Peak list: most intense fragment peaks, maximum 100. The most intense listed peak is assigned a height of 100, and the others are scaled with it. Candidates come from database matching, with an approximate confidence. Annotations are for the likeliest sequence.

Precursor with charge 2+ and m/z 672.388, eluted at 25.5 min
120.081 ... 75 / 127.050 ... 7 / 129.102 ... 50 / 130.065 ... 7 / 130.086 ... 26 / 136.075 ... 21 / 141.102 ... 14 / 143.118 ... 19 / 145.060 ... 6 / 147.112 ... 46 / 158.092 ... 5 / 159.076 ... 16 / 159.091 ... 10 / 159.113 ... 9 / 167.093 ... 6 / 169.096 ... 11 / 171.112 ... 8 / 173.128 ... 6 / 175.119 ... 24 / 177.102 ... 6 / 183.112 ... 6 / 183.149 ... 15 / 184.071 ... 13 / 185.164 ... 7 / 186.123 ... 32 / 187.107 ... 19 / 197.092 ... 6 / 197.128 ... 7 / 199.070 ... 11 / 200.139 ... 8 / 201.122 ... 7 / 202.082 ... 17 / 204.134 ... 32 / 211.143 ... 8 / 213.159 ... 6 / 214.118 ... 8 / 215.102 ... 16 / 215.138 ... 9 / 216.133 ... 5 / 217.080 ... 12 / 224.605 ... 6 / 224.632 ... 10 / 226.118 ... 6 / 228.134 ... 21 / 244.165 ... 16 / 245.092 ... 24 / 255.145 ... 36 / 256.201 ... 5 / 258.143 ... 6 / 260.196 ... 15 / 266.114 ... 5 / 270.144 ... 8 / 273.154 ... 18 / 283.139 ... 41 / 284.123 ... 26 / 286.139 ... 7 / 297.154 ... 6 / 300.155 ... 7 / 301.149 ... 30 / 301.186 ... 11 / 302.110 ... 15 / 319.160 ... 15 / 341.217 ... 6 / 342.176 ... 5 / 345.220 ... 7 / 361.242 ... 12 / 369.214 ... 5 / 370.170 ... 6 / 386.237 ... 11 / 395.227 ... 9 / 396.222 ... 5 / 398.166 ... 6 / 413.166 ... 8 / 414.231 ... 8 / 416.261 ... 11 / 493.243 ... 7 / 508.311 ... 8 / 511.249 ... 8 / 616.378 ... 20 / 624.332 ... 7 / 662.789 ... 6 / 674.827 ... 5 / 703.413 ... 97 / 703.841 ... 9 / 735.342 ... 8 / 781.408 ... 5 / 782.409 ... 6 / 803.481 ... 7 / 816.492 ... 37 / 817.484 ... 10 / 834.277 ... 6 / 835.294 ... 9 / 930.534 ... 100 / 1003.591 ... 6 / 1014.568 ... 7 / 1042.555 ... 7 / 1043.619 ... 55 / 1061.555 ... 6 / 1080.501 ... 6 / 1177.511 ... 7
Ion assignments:
| m/z | ion |
|---|---|
| 175.12 | y1 +R |
| 345.22 | y3 +GI |
| 416.26 | y4 +A |
| 616.38 | y6 +SI |
| 703.41 | y7 +S |
| 816.49 | y8 +I |
| 930.53 | y9 +N |
| 1043.62 | y10 +I |
| 202.08 | b3 +GGS |
| 301.15 | b4 +V |
| 414.23 | b5 +I |
| 158.09 | y1-NH3 |
| 184.07 | b3-H2O |
| 283.14 | b4-H2O |
| 396.22 | b5-H2O |
| 511.25 | b6-NH3 |
| 624.33 | b7-NH3 |
| 273.15 | a4 |
| 386.24 | a5 |
| 341.22 | internal-INI |
Best match: GGSVINISSIAGIR
Assignment confidence: 0.99
Modifications: none
Intensity explained: 35%

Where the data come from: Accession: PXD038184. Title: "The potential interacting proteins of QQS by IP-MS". The material is from Arabidopsis thaliana. Experimental condition: material: anthers; time: flower stage 12-15; extract: immunoprecipitate. Proteins were subjected to digestion with trypsin. Fragmentation by HCD; spectra measured on LTQ.